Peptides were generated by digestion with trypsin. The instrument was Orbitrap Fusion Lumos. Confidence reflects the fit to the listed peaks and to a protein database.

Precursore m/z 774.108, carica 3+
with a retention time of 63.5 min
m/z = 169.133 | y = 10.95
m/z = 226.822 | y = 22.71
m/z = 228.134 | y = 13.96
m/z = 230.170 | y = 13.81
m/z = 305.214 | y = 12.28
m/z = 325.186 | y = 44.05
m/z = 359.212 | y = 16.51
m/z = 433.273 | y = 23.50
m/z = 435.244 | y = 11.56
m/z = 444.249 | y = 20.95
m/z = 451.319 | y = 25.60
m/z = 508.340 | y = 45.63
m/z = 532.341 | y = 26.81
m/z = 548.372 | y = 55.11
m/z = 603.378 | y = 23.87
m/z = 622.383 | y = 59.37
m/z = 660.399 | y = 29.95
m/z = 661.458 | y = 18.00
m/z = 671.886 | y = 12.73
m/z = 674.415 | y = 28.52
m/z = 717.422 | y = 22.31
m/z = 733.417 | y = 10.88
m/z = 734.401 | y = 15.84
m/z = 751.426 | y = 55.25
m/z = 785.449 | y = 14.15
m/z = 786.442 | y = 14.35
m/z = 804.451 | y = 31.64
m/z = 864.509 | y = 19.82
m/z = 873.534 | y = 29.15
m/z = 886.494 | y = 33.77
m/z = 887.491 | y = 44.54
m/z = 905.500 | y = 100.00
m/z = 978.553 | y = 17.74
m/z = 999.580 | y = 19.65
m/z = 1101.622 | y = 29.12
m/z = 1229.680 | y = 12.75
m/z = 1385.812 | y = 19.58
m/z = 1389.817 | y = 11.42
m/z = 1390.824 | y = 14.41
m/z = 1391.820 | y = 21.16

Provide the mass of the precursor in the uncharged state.
The expression (m/z − 1.00728) × 3 evaluates to 2319.302 Da.

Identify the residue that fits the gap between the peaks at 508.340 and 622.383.
The spacing comes out at 114.043. That corresponds to asparagine (N), residue mass 114.043.

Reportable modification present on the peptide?
Yes, it is modified: a TMTpro tag on the N-terminus and a TMTpro tag on K16.

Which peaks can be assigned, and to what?
| m/z | ion |
|---|---|
| 451.319 | y1 +K(tmtpro) |
| 508.340 | y2 +G |
| 622.383 | y3 +N |
| 751.426 | y4 +E |
| 864.509 | y5 +L |
| 978.553 | y6 +N |
| 433.273 | b1 +(tmtpro)-Q |
| 532.341 | b2 +V |
| 660.399 | b3 +Q |
| 717.422 | b4 +G |
| 804.451 | b5 +S |
| 905.500 | b6 +T |
| 1101.622 | b8 +PV |
| 1229.680 | b9 +Q |
| 733.417 | y4-H2O |
| 734.401 | y4-NH3 |
| 786.442 | b5-H2O |
| 887.491 | b6-H2O |
| 228.134 | internal-VQ |
| 325.186 | internal-PVQ |
| 305.214 | whole tag |

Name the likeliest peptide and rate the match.
(tmtpro)-QVQGSTPVQLNLENGK(tmtpro) (0.99)
Looks chimeric with: (tmtpro)-GLQAPDIPK(tmtpro), 2+, precursor 773.98. Ions: y2 548.372, b3 603.378, y3 661.458, b4 674.415, y5 873.534, b6 886.494, b7 999.580